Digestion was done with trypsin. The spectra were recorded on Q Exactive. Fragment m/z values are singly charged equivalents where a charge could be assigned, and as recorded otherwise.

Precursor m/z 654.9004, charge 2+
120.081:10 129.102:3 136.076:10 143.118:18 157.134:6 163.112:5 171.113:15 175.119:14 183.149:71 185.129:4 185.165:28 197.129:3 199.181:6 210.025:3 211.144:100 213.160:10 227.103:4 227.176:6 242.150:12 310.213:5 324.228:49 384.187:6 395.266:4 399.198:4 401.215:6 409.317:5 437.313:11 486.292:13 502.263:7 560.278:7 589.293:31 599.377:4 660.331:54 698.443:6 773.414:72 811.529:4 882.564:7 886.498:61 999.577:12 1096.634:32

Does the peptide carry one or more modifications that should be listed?
No.

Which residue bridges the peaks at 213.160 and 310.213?
Spacing 97.053 -> proline (P), residue mass 97.053.

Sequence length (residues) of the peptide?
12 residues long.

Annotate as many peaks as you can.
int LA-CO at 157.134, y1+ at 175.119, int PL-CO at 183.149, int LA at 185.129, a2+ at 185.165, int VP at 197.129, int LI-CO at 199.181, int PL at 211.144, b2+ at 213.160, int PE at 227.103, int LI at 227.176, b3+ at 310.213, int PLI at 324.228, y3-NH3+ at 384.187, y3+ at 401.215, int PLIL at 437.313, y4+ at 502.263, y5+ at 589.293, y6+ at 660.331, y7+ at 773.414, y8+ at 886.498, y9+ at 999.577, y10+ at 1096.634

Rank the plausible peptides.
LVPLILASTPER
Posterior probability: 99%
Also possible: nothing close

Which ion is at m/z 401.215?
That peak, m/z 401.215, is y3+: the last 3 residues (PER), charge 1+.